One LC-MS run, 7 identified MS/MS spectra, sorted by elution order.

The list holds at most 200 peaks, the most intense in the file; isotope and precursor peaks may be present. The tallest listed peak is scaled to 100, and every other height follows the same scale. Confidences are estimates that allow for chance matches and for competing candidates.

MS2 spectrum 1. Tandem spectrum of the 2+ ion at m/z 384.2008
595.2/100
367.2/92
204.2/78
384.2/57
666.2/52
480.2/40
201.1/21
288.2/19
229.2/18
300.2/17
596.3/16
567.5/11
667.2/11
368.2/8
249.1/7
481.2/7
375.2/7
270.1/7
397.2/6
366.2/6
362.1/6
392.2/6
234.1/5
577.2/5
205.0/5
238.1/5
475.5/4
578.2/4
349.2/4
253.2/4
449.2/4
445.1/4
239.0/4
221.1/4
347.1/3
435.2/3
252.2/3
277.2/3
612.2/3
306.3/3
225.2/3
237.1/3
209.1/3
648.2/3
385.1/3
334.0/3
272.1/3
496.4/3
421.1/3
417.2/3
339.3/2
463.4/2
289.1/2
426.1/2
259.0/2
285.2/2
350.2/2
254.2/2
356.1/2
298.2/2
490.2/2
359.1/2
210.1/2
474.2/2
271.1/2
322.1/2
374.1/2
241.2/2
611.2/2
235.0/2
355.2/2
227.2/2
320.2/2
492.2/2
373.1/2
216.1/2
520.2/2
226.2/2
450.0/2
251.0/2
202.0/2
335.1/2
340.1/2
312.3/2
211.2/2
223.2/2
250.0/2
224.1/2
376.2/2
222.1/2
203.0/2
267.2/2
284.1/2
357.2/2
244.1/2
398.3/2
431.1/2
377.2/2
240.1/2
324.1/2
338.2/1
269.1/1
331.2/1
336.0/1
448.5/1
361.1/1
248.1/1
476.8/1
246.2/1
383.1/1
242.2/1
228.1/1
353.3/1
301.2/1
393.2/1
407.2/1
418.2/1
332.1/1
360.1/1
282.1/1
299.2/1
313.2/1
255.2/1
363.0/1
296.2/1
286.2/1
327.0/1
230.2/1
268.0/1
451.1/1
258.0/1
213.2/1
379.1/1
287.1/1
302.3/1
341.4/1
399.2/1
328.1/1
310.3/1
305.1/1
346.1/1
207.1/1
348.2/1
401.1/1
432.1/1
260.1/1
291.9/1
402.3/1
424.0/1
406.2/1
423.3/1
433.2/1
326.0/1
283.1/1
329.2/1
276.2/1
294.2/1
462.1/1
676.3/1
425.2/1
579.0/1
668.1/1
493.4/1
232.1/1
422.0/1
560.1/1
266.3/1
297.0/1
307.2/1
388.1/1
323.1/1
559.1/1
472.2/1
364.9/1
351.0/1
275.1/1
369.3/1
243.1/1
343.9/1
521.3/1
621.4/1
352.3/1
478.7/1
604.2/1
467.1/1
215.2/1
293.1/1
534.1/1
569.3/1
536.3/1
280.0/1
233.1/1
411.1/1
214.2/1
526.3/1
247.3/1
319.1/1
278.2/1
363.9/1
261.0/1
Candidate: TADLYGK
Probability: 0.95
Alternative assignments: nothing close
Bond coverage: 5 of 6 | Organism: Bacillus subtilis
Fragment assignments:
204.2: y2
270.1: b3-H2O
288.2: b3
367.2: y3
368.2: y3 M+1
480.2: y4
481.2: y4 M+1
595.2: y5
596.3: y5 M+1
666.2: y6
667.2: y6 M+1

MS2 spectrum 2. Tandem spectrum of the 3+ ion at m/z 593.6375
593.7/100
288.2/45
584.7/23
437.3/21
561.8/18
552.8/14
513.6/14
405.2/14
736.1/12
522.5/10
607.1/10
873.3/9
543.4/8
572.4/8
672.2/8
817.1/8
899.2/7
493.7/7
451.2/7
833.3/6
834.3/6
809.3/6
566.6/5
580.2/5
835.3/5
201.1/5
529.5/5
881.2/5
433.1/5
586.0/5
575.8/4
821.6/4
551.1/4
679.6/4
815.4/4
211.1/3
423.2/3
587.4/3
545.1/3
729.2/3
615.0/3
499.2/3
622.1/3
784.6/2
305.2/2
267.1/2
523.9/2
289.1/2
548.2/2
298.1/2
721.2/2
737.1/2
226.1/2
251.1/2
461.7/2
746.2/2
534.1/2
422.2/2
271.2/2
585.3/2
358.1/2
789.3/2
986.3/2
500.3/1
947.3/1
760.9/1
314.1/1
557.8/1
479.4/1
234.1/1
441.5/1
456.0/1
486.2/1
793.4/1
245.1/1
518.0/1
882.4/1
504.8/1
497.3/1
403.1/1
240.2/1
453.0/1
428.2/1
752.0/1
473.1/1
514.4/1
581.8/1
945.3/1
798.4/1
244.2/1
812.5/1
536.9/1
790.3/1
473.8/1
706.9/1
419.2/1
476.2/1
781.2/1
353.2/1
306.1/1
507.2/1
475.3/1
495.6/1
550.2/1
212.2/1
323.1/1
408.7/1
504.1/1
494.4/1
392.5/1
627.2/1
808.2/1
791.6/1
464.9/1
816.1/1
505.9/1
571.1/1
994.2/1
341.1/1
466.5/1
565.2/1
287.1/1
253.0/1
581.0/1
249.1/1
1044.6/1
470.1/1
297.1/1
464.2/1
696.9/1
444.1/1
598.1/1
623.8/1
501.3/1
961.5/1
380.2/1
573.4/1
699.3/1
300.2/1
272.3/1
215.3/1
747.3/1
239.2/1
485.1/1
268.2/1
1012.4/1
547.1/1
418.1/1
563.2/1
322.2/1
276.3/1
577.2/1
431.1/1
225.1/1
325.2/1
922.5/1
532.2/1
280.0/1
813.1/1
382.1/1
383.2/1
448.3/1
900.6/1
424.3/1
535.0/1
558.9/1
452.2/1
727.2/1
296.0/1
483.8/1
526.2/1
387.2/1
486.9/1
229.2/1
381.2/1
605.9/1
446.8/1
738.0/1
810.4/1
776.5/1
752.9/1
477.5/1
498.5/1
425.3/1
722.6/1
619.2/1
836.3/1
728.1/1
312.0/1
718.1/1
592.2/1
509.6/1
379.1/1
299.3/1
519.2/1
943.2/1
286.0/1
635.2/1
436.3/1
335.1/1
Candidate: HGQLDAVIHRDDM[Oxidation]KK
Probability: 0.99
Alternative assignments: nothing close
Bond coverage: 6 of 14 | Organism: Bacillus subtilis
Fragment assignments:
323.1: b3
422.2: y3
551.1: b5
672.2: y11++
679.6: b12++
817.1: b14++
821.6: y14++

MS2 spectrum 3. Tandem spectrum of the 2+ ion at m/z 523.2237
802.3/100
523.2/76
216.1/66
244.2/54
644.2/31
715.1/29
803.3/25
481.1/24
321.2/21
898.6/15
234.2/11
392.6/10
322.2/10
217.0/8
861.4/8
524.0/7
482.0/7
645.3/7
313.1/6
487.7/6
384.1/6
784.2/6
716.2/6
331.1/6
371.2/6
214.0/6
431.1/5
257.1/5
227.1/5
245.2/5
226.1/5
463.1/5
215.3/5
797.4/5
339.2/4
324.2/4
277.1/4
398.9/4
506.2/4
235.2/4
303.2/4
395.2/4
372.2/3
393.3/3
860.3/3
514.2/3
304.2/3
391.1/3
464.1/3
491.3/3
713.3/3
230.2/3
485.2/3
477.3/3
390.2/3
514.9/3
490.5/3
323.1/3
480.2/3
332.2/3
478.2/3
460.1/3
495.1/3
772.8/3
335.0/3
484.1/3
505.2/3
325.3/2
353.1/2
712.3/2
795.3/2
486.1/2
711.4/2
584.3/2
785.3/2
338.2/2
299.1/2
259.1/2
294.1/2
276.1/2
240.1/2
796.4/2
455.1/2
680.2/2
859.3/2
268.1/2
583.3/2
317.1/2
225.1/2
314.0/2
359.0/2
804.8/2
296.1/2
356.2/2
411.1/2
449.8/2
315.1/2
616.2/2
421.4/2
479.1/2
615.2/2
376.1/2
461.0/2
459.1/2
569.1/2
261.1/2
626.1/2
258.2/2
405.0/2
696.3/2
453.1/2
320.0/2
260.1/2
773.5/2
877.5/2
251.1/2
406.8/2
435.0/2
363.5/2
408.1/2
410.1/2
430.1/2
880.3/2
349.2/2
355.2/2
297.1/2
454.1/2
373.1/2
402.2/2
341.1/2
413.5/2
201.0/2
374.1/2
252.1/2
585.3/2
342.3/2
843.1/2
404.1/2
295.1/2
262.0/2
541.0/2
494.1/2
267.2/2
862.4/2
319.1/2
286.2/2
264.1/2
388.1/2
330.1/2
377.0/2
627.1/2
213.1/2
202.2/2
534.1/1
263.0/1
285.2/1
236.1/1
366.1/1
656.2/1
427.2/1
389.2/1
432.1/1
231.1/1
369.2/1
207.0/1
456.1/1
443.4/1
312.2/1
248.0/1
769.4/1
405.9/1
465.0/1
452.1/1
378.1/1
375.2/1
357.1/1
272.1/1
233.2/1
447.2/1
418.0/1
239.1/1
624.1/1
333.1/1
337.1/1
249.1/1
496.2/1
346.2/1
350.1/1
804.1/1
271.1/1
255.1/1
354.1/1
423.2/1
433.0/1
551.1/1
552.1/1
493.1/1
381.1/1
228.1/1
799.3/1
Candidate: GWSAYC[Carbamidomethyl]SSK
Probability: 0.99
Alternative assignments: nothing close
Bond coverage: 6 of 8 | Organism: Bacillus subtilis
Fragment assignments:
216.1: a2
226.1: b2-H2O
234.2: y2
244.2: b2
313.1: b3-H2O
321.2: y3
331.1: b3
384.1: b4-H2O
392.6: y7-H2O++
481.1: y4
482.0: y4 M+1
644.2: y5
645.3: y5 M+1
715.1: y6
716.2: y6 M+1
802.3: y7
803.3: y7 M+1

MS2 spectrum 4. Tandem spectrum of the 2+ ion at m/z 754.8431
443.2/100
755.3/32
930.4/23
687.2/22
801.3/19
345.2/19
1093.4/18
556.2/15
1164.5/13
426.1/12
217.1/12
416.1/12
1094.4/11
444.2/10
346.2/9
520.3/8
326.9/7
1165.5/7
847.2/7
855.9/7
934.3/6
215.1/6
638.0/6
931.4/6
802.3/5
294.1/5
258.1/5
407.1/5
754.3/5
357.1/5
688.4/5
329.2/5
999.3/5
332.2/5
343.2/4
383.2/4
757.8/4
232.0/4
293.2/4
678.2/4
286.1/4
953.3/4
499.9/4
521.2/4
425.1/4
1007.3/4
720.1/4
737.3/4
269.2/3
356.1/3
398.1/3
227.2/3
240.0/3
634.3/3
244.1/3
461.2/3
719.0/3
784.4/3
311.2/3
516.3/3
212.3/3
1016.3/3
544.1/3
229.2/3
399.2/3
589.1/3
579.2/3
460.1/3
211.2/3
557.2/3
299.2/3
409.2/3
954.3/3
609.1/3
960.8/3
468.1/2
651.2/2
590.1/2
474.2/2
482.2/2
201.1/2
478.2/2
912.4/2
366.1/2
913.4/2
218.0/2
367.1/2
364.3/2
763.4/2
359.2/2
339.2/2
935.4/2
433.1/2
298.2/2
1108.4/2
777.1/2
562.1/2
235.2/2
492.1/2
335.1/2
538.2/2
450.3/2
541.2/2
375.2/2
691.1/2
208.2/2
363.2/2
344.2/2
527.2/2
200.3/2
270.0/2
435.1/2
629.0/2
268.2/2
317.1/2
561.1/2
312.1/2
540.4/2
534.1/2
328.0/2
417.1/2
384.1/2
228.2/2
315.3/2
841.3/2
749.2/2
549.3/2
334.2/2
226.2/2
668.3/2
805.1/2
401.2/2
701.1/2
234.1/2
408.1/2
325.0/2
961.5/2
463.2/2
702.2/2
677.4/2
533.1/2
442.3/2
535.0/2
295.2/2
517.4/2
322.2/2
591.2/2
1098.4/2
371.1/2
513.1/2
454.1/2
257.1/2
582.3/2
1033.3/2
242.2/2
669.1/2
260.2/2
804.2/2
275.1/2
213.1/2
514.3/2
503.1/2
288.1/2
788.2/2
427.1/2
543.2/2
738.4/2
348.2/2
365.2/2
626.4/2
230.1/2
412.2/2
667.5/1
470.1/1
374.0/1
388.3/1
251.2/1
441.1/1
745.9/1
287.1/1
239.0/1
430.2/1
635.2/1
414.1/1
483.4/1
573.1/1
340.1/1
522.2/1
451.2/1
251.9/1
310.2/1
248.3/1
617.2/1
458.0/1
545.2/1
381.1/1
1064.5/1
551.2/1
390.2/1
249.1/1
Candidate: SEQAYENMIPNGR
Probability: 0.99
Alternative assignments: nothing close
Bond coverage: 9 of 12 | Organism: Bacillus subtilis
Fragment assignments:
217.1: b2
232.0: y2
345.2: b3
398.1: b4-H2O
416.1: b4
417.1: b4 M+1
426.1: y4-NH3
427.1: y4-NH3 M+1
443.2: y4
444.2: y4 M+1
556.2: y5
557.2: y5 M+1
562.1: b5-NH3
579.2: b5
687.2: y6
688.4: y6 M+1
801.3: y7
802.3: y7 M+1
912.4: y8-H2O
930.4: y8
931.4: y8 M+1
953.3: b8
954.3: b8 M+1
1093.4: y9
1094.4: y9 M+1
1164.5: y10
1165.5: y10 M+1

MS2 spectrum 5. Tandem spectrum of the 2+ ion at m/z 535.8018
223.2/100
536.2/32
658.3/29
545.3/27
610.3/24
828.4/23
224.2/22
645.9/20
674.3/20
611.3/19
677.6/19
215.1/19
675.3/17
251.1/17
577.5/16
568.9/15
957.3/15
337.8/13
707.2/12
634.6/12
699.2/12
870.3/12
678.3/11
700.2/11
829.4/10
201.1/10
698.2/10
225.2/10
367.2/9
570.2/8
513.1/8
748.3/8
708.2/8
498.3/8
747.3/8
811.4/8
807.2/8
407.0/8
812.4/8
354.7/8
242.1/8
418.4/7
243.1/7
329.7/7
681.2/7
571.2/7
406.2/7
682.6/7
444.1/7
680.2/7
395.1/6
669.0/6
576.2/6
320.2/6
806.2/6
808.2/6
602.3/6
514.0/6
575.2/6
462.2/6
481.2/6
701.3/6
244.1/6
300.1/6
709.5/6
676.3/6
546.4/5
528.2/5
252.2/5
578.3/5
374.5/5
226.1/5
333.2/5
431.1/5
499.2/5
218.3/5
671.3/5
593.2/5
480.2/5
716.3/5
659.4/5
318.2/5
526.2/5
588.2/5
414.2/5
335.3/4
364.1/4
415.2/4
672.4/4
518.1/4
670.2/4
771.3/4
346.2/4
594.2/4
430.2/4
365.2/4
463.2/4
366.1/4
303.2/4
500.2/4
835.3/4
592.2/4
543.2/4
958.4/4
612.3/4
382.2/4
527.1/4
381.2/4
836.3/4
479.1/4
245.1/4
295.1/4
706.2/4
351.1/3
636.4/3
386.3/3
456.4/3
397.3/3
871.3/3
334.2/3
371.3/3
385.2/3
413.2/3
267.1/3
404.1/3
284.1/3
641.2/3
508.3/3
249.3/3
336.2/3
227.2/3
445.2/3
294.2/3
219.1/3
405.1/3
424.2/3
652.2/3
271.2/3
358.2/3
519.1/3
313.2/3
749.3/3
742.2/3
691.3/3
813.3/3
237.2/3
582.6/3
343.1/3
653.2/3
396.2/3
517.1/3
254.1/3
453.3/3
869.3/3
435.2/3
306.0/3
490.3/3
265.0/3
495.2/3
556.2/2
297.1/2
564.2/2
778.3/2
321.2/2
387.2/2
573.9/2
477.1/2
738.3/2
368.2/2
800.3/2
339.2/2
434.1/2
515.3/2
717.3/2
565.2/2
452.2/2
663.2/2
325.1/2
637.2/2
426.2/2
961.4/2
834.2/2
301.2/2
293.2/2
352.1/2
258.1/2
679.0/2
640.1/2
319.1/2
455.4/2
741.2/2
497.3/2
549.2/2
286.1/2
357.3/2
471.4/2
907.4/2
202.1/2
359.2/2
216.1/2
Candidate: ELGLLNQQR
Probability: 0.90
Alternative assignments: nothing close
Bond coverage: 5 of 8 | Organism: Bacillus subtilis
Fragment assignments:
215.1: a2
300.1: b3
431.1: y3
526.2: b5
545.3: y4
546.4: y4 M+1
658.3: y5
659.4: y5 M+1
828.4: y7
829.4: y7 M+1

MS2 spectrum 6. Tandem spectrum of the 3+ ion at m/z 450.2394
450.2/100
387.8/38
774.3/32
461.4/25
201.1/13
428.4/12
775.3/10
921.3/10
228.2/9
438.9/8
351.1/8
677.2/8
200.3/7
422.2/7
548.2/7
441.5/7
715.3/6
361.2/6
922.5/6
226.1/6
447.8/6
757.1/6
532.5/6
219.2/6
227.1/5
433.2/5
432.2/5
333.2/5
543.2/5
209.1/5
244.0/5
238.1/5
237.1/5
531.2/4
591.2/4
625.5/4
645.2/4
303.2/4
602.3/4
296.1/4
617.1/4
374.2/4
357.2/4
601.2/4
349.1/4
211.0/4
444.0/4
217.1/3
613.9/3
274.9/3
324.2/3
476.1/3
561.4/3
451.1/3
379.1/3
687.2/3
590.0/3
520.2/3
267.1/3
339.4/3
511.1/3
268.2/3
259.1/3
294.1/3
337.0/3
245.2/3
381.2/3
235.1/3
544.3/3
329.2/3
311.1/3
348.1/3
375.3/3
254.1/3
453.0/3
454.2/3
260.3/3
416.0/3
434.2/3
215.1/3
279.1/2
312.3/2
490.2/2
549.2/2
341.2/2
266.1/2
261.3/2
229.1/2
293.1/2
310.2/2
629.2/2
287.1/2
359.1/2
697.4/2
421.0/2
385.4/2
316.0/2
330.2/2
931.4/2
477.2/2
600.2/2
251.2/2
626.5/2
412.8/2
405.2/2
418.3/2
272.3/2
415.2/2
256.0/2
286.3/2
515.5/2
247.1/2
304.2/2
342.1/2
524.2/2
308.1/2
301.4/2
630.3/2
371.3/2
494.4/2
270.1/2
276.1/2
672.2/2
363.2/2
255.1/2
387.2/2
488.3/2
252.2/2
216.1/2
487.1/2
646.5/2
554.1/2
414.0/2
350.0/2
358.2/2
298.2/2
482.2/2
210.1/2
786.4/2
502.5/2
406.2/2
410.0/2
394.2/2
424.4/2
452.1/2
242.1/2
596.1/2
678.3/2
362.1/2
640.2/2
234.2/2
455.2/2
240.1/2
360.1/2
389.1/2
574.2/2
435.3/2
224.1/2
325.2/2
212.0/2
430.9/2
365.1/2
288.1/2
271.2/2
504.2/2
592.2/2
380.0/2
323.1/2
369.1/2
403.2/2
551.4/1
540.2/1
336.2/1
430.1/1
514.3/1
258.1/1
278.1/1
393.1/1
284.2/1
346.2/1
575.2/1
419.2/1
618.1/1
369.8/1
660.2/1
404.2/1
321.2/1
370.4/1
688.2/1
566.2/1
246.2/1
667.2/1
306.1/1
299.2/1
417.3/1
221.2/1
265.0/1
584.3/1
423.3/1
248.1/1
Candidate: NLTVFPENMKR
Probability: 0.99
Alternative assignments: nothing close
Bond coverage: 6 of 10 | Organism: Bacillus subtilis
Fragment assignments:
211.0: b2-NH3
228.2: b2
303.2: y2
387.8: y6++
428.4: b4
461.4: y7++
548.2: y4
549.2: y4 M+1
561.4: y9++
677.2: y5
678.3: y5 M+1
774.3: y6
775.3: y6 M+1
921.3: y7
922.5: y7 M+1

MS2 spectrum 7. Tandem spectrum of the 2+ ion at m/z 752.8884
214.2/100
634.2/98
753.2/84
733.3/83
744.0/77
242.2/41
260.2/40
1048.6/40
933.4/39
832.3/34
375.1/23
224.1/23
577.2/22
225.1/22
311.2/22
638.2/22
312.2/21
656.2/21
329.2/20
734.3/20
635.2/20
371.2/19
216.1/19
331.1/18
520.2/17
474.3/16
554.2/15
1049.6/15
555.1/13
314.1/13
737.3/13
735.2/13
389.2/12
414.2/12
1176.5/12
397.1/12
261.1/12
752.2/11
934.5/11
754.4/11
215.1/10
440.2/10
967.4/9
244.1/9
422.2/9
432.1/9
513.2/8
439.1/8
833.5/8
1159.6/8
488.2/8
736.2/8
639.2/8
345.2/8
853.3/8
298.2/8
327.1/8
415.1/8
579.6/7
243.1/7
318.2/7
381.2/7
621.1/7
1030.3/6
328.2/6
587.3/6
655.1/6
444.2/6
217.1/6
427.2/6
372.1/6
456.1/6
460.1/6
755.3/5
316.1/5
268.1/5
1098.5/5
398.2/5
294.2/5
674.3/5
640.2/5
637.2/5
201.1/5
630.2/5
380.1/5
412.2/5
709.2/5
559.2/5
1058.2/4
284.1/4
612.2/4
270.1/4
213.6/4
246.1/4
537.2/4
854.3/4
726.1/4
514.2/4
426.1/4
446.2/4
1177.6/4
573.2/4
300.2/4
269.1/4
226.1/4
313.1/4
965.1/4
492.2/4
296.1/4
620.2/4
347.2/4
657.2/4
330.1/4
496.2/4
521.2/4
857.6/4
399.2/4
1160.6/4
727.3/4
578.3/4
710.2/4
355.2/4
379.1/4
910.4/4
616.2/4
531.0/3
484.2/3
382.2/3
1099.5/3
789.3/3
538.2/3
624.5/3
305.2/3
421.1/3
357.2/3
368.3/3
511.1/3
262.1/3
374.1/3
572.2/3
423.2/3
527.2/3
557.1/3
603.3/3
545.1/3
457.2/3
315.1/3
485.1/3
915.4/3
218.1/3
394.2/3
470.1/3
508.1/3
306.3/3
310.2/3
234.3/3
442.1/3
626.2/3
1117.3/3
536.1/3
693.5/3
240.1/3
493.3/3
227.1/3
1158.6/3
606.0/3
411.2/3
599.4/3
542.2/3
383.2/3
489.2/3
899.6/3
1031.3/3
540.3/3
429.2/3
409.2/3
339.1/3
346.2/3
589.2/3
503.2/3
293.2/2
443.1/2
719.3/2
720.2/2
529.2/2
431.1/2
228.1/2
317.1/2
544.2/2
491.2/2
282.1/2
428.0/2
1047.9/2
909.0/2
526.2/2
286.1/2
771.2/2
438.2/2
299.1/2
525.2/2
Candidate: QLSQDTVVGGMEIK
Probability: 0.99
Alternative assignments: nothing close
Bond coverage: 10 of 13 | Organism: Bacillus subtilis
Fragment assignments:
214.2: a2
224.1: b2-H2O
242.2: b2 or y2-H2O
260.2: y2
311.2: b3-H2O
329.2: b3
371.2: y3-H2O
389.2: y3
439.1: b4-H2O
440.2: b4-NH3
520.2: y4
521.2: y4 M+1
544.2: a5
554.2: b5-H2O
572.2: b5
577.2: y5
578.3: y5 M+1
634.2: y6
635.2: y6 M+1
656.2: b6-NH3
657.2: b6-NH3 M+1
733.3: y7
734.3: y7 M+1
744.0: prec-H2O++
832.3: y8
833.5: y8 M+1
853.3: b8-H2O
910.4: b9-H2O
915.4: y9-H2O
933.4: y9
934.5: y9 M+1
967.4: b10-H2O
1048.6: y10
1049.6: y10 M+1
1098.5: b11-H2O
1099.5: b11-H2O M+1
1176.5: y11
1177.6: y11 M+1

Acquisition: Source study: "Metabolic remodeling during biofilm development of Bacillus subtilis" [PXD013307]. Species sampled: Bacillus subtilis subsp. subtilis NCIB 3610 = ATCC 6051 = DSM 10. Protease used: trypsin. Fragmentation was done with HCD. Fragment masses are of low resolution, good to about 0.5 m/z.